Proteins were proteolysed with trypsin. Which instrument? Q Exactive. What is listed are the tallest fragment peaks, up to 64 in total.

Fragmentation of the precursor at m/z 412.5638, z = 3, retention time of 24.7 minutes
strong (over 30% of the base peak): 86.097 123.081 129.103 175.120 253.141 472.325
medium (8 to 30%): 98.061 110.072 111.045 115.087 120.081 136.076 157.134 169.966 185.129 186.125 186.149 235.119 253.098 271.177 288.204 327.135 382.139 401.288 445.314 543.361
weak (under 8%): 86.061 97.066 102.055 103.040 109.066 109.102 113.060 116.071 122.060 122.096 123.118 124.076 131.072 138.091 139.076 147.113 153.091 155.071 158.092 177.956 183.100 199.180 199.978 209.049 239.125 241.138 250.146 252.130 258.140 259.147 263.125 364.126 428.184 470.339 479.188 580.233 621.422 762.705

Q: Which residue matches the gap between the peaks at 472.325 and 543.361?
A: Gap 71.036: alanine (A), residue mass 71.037.

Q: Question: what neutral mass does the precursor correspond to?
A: Neutral mass = 3 × (m/z − 1.00728) = 1234.670 Da.

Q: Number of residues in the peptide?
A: Residues: 11.

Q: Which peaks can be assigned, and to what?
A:
86.097,imm. L/I
175.120,y1
472.325,y4
110.072,imm. H
401.288,y3
288.204,y2
543.361,y5
382.139,HDE internal
271.177,y2-17
580.233,b5
479.188,PHDE internal
364.126,HDE-18 internal
102.055,imm. E
158.092,y1-17

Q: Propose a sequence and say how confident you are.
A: TPHDELAALLR (0.99)

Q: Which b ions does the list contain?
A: b5.

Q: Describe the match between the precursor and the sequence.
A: Calculated m/z 412.5629 implies an error of +2.1 ppm.